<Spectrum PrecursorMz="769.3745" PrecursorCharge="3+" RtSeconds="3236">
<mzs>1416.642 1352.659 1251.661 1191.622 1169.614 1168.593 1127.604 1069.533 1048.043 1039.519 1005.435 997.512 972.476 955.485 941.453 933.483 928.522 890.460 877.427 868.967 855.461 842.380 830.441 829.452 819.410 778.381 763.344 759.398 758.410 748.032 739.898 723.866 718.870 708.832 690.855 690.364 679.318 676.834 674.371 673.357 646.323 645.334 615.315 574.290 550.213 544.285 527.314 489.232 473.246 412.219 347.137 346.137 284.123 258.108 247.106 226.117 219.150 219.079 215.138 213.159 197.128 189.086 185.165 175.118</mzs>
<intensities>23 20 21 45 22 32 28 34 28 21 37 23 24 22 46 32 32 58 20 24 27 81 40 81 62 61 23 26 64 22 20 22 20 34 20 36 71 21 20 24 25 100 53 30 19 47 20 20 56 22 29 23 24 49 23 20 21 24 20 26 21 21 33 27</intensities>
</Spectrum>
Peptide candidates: {"DTFGELKVPADKYYGAQTM(+15.99)R": "90%"}
Modified residues: oxidation on M19
Precursor error: -1.4 ppm
Explained intensity: 28%
Order not shown by the fragments: D1-E5, L6-V8, P9-K12, G15-M19
Fragment assignments:
- 175.118: y1
- 679.318: y6
- 842.380: y7
- 1005.435: y8
- 1416.642: y12
- 708.832: y12^2+
- 550.213: b5
- 890.460: b8
- 615.315: y6-CH4SO
- 778.381: y7-CH4SO
- 1069.533: y9-CH4SO
- 1352.659: y12-CH4SO
- 676.834: y12-CH4SO^2+
- 346.137: b3-H2O
- 723.866: b13-H2O^2+
- 189.086: a2

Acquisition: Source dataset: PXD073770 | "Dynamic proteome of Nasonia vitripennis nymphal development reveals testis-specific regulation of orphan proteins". Origin (species): Nasonia vitripennis. Digest: trypsin. The spectra were recorded on Q Exactive HF.